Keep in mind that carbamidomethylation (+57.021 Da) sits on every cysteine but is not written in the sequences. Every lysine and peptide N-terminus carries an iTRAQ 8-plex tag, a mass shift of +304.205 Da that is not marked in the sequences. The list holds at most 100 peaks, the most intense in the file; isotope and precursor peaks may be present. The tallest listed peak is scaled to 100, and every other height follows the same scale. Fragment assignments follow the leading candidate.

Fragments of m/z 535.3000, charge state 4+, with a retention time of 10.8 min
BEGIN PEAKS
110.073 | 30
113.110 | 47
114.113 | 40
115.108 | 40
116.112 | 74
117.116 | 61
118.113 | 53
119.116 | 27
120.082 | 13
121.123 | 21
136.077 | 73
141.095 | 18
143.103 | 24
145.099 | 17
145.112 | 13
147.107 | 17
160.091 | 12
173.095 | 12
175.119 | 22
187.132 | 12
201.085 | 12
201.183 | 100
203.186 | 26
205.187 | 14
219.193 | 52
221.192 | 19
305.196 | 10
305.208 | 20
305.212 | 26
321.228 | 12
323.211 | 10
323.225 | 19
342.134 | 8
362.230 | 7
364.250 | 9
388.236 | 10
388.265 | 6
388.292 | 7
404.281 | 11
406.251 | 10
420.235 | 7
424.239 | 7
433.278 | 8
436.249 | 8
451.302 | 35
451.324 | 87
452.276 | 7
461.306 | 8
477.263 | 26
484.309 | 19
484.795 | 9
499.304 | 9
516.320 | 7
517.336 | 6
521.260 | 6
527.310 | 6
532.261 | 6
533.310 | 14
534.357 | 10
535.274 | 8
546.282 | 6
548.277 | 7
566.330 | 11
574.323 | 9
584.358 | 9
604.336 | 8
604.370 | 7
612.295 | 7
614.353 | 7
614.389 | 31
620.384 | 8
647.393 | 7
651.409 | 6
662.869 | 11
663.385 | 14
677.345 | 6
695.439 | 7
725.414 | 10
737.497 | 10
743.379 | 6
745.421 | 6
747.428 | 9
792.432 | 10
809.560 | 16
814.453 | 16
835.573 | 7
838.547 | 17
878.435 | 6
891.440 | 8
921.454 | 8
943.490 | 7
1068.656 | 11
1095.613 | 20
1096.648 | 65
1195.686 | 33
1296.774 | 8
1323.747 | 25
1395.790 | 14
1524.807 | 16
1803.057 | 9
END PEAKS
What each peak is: [(113.110, "reporter"), (114.113, "reporter"), (115.108, "reporter"), (116.112, "reporter"), (117.116, "reporter"), (118.113, "reporter"), (119.116, "reporter"), (136.077, "Y immonium"), (305.212, "cleaved tag"), (451.324, "y1"), (484.309, "b3++"), (614.389, "y2"), (725.414, "y3-H2O"), (814.453, "y4"), (838.547, "b2"), (943.490, "y5"), (1068.656, "a4"), (1096.648, "b4"), (1395.790, "b7"), (1524.807, "b8")]
Peptide call: TKEEVEAEYK (very high)
Chemical formula: C74[13C]21H156N21[15N]3O30
Share of listed intensity explained: 41%
Cleavages seen: 8 of 9
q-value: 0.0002
Protein match: Nucleolar complex protein 3 homolog (Ahy_A08g040844, A0A445C0S8)
Organism: Arachis hypogaea
Observed mass: 2137.171 Da
Order not shown by the fragments: T1-K2

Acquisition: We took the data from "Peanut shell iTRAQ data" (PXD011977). Taxonomy: Arachis hypogaea. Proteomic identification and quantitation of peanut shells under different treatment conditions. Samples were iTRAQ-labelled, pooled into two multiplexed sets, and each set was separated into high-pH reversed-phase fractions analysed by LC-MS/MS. Sample details: run type: fraction series; material: shell; extract: high-pH reversed-phase peptide fraction; itraq channels: mixed treatment conditions. Proteins were digested with trypsin. Note that the instrument was TripleTOF 5600.